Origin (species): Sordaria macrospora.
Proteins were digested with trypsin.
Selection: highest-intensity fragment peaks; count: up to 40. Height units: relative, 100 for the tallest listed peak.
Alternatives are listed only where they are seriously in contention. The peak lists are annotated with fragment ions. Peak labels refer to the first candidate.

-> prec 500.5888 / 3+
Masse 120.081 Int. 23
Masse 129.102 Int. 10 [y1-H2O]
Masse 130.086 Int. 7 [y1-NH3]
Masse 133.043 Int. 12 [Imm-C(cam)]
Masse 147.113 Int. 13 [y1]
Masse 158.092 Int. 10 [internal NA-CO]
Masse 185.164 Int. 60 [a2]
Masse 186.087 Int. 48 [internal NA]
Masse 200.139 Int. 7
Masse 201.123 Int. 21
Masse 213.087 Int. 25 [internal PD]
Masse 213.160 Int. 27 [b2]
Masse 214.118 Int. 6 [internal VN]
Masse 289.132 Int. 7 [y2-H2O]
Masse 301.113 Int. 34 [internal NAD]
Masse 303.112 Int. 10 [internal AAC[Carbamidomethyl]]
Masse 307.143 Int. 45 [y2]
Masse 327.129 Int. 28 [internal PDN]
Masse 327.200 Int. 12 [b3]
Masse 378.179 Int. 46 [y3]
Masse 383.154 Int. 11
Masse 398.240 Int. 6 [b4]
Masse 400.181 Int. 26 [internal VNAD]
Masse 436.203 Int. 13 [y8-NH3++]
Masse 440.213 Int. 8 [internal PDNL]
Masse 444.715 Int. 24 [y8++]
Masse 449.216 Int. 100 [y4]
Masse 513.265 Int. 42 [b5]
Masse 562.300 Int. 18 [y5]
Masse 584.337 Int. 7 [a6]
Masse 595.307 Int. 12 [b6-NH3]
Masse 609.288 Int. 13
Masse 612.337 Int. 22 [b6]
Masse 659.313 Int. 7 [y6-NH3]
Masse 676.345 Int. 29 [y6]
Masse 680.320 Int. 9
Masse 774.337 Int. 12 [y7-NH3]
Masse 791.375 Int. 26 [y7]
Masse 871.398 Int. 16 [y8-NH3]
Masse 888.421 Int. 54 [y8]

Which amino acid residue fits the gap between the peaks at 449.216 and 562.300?
Spacing 113.084 -> leucine or isoleucine (L/I), residue mass 113.084.

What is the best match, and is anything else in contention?
IVNADVPDNLAAC[Carbamidomethyl]K
Reliability: 0.99

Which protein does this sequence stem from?
Clp R domain-containing protein (SMACR_08097, A0A8S8ZQW4), residues 241 to 254.

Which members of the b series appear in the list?
b2, b3, b4, b5 and b6.